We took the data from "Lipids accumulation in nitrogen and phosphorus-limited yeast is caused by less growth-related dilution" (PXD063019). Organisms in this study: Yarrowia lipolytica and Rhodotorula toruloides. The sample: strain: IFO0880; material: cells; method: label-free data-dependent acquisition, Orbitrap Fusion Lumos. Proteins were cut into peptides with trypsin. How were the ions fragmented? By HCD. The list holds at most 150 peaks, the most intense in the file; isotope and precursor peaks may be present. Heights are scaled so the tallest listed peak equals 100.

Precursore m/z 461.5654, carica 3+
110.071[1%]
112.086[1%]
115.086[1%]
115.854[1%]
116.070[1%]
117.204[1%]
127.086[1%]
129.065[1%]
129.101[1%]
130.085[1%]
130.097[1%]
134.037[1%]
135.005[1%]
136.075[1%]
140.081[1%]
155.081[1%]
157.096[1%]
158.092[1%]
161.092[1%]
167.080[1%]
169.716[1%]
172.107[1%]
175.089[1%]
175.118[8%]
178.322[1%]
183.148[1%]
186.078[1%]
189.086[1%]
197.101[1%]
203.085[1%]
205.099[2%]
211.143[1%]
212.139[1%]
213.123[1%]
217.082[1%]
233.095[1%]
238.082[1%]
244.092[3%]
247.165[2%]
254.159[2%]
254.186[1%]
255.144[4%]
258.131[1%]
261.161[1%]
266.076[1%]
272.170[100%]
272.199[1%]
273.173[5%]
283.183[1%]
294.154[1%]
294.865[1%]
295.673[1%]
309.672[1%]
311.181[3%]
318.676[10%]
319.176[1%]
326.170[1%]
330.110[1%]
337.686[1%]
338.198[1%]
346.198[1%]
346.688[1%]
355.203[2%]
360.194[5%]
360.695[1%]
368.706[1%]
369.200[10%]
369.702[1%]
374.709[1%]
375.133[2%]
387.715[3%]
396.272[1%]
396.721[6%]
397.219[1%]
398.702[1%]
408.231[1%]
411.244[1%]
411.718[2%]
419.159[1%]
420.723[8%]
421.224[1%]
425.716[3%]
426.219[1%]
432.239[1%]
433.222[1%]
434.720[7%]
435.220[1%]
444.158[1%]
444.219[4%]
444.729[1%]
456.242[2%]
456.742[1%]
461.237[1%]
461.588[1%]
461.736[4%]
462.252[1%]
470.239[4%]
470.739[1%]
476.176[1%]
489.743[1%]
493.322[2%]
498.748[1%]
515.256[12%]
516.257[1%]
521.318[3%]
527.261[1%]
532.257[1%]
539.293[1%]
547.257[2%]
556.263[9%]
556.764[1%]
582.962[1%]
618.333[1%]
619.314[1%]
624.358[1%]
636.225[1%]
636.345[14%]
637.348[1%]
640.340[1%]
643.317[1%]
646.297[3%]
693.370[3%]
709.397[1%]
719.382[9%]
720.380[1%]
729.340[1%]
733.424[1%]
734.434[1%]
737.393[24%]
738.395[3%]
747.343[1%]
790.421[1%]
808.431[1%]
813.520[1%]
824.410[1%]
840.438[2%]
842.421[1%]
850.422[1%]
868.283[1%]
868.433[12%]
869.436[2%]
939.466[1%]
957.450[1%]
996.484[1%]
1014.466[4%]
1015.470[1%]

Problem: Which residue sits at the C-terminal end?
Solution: The residue is arginine (R).

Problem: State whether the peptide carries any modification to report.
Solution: The answer is no.

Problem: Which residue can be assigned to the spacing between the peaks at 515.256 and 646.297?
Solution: The spacing comes out at 131.041. That corresponds to methionine (M), residue mass 131.040.

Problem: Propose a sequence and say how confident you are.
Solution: PGRPIDTMAGDPR (prob. 0.99)

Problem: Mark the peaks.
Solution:
immonium R-NH3	112.086
a2	127.086
internal AG	129.065
b2	155.081
y1-NH3	158.092
internal MA-CO	175.089
y1	175.118
internal PI-CO	183.148
internal DT-CO	189.086
internal MA	203.085
internal TM-CO	205.099
internal PI	211.143
internal DT	217.082
internal TM	233.095
internal AGD	244.092
y2-H2O	254.159
y2-NH3	255.144
y5 2+	258.131
b5 2+	261.161
y2	272.170
y2 M+1	273.173
b3-NH3	294.154
b6-H2O 2+	309.672
b3	311.181
b6 2+	318.676
b6 2+ M+1	319.176
internal PID	326.170
b7-H2O 2+	360.194
b7-H2O 2+ M+1	360.695
b7 2+	369.200
b7 2+ M+1	369.702
internal MAGD	375.133
b4	408.231
internal DTMA	419.159
b8-H2O 2+	425.716
b8-H2O 2+ M+1	426.219
b8 2+	434.720
b8 2+ M+1	435.220
y4	444.219
b9 2+	470.239
b9 2+ M+1	470.739
b10-H2O 2+	489.743
a5	493.322
b10 2+	498.748
y5	515.256
y5 M+1	516.257
b5	521.318
b11-H2O 2+	547.257
b11 2+	556.263
b11 2+ M+1	556.764
b6-H2O	618.333
b6-NH3	619.314
b6	636.345
b6 M+1	637.348
y12 2+	643.317
y6	646.297
a7	709.397
b7-H2O	719.382
b7-H2O M+1	720.380
y7-H2O	729.340
b7	737.393
b7 M+1	738.395
y7	747.343
a8	840.438
b8-H2O	850.422
b8	868.433
b8 M+1	869.436
b9	939.466
y9-H2O	957.450
b10	996.484

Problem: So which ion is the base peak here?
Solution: m/z 272.170 is due to y2, that is, the last 2 residues (PR), charge 1+.

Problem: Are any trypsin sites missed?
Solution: No.